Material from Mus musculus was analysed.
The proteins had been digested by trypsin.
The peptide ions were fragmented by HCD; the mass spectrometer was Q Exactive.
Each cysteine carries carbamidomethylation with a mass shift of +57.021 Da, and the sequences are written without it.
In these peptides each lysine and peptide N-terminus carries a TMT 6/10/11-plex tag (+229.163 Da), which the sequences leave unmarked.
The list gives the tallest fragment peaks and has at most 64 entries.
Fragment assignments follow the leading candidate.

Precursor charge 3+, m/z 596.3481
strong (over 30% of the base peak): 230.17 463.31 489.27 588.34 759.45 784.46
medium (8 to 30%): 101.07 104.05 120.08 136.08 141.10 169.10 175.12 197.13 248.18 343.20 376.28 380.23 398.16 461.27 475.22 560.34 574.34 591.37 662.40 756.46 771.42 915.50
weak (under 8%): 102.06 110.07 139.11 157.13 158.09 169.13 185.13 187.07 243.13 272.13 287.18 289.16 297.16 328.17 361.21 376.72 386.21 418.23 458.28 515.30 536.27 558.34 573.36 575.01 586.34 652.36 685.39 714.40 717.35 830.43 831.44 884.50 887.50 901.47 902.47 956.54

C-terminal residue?
K, lysine.

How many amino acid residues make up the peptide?
13 residues in total.

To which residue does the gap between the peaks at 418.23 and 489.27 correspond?
The gap equals 71.04 and corresponds to alanine (A), which has a residue mass of 71.04.

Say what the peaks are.
376.28  y1
463.31  y2
591.37  y3
662.40  y4
759.45  y5
380.23  y5++
361.21  b1
418.23  b2
489.27  b3
588.34  b4
685.39  b5
784.46  b6
915.50  b7
573.36  y3-H2O
574.34  y3-NH3
287.18  y3-H2O++
461.27  a3
560.34  a4
756.46  a6
887.50  a7
141.10  int(PA-CO)
169.10  int(PA)
169.13  int(VP-CO)
197.13  int(VP)
297.16  int(PAQ)
328.17  int(PVM)
101.07  imm(Q)
104.05  imm(M)
230.17  cleaved tag

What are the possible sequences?
MGAVPVMIPAQSK 99%
Further peaks fit a co-eluting peptide: LDGAQGLALEIGENR, 3+, precursor 595.66. Ions: y1 175.12, y2 289.16, b2 458.28, y4 475.22, b3 515.30, b4 586.34, b5 714.40, y6 717.35, b6 771.42, y7 830.43, b7 884.50, y8 901.47